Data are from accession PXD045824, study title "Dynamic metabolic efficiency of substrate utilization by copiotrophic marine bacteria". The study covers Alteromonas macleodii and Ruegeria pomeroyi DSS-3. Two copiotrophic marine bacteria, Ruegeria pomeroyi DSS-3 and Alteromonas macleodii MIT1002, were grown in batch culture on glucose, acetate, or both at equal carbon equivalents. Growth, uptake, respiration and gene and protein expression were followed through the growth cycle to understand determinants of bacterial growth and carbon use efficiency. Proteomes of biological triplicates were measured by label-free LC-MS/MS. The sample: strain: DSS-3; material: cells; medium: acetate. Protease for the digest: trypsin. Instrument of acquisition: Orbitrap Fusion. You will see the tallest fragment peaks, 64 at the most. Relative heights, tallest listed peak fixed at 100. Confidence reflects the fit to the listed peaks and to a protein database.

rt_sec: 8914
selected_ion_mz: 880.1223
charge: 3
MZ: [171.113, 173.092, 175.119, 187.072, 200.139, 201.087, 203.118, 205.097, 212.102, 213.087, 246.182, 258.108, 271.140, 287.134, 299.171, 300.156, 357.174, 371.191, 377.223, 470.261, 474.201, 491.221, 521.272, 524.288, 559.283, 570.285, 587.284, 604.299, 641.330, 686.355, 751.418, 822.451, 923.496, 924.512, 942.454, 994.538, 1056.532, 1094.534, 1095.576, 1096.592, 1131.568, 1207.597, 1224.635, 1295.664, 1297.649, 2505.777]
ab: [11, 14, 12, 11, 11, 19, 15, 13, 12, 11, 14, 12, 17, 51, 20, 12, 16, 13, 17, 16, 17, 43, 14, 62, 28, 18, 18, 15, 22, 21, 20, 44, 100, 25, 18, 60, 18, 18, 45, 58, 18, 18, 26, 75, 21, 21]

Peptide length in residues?
A total of 26 residues.

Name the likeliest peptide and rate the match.
GFTNALVADALGNVAETATANIFMVK [0.99]

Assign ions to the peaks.
int(VA)	171.113
int(TA)	173.092
int(AD)	187.072
int(AE)	201.087
b2+	205.097
y2+	246.182
int(ADA)	258.108
int(GNV)	271.140
int(TNA)	287.134
int(NAL)	299.171
int(DAL)	300.156
int(VADA)	357.174
int(ADAL)	371.191
y3+	377.223
b5-NH3+	474.201
b5+	491.221
y4+	524.288
b6-NH3+	587.284
b6+	604.299
b7-NH3+	686.355
y6+	751.418
y7+	822.451
y8+	923.496
b10-H2O+	942.454
y9+	994.538
b11-NH3+	1056.532
y10+	1095.576
y11-NH3+	1207.597
y11+	1224.635
y12+	1295.664

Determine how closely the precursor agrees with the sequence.
The deviation from the calculated m/z of 880.1230 is -0.8 ppm.